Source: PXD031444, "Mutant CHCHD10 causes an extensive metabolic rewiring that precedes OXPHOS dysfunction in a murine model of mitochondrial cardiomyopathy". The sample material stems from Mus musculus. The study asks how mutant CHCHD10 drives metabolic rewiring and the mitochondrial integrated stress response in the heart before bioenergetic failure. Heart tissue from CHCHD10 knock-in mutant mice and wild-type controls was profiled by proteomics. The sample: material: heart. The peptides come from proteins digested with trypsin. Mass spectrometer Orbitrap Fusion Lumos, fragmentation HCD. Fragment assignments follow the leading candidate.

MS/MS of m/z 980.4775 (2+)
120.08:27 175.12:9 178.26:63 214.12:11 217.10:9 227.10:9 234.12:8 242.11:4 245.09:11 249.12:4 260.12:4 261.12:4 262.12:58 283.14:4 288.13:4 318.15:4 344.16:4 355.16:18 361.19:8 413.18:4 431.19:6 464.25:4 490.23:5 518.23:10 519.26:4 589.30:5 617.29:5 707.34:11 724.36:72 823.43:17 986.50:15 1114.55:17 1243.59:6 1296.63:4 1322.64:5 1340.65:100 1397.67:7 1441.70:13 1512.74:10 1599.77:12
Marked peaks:
- 1340.65: y11
- 724.36: y6
- 262.12: b2
- 120.08: imm F
- 355.16: int PEQ
- 823.43: y7
- 1114.55: y9
- 986.50: y8
- 1441.70: y12
- 1599.77: y14
- 245.09: b2-NH3
- 707.34: y6-NH3
- 214.12: int NV
- 518.23: int PEQY
- 1512.74: y13
- 175.12: y1
- 227.10: int PE
- 234.12: a2
- 361.19: b3
- 1243.59: y10
- 431.19: b4-NH3
- 1322.64: y11-H2O
- 617.29: int PEQYV
- 260.12: int SAT
- 464.25: y4
- 261.12: int PY
- 242.11: int SAT-H2O
- 519.26: b5
- 344.16: b3-NH3
Sequences that fit: {"FNVSATPEQYVPYSTTR": "99%"}
Modifications: none
Theoretical neutral mass: 1958.9374 Da
Bond coverage: 12 of 16
Source protein: NADH dehydrogenase [ubiquinone] 1 alpha subcomplex subunit 12 (Ndufa12, Q7TMF3)
Taxon: Mus musculus
Observed mass: 1958.940 Da